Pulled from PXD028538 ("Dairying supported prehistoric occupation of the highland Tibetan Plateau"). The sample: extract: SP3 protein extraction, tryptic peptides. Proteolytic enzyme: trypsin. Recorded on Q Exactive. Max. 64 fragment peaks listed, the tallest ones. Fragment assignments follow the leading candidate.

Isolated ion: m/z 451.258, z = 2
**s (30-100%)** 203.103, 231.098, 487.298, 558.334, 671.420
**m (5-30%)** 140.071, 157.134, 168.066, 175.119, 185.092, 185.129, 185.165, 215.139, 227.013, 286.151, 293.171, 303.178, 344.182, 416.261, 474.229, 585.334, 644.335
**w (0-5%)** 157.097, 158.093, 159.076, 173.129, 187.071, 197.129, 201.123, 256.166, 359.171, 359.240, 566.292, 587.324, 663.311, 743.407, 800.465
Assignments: 175.119 [y1 +R] | 303.178 [y2 +Q] | 416.261 [y3 +L] | 487.298 [y4 +A] | 558.334 [y5 +A] | 671.420 [y6 +I] | 800.465 [y7 +Q(+0.98)] | 231.098 [b2 +TQ(+0.98)] | 344.182 [b3 +I] | 158.093 [y1-NH3] | 286.151 [y2-NH3] | 203.103 [a2] | 157.134 [IA-CO internal] | 185.129 [IA internal] | 256.166 [IAA internal]
Proposed sequence: TQ(+0.98)IAALQR
P(correct): 99%
PTMs: deamidation on Q2
Observed mass: 900.501 Da
Residues whose order the peaks leave open: none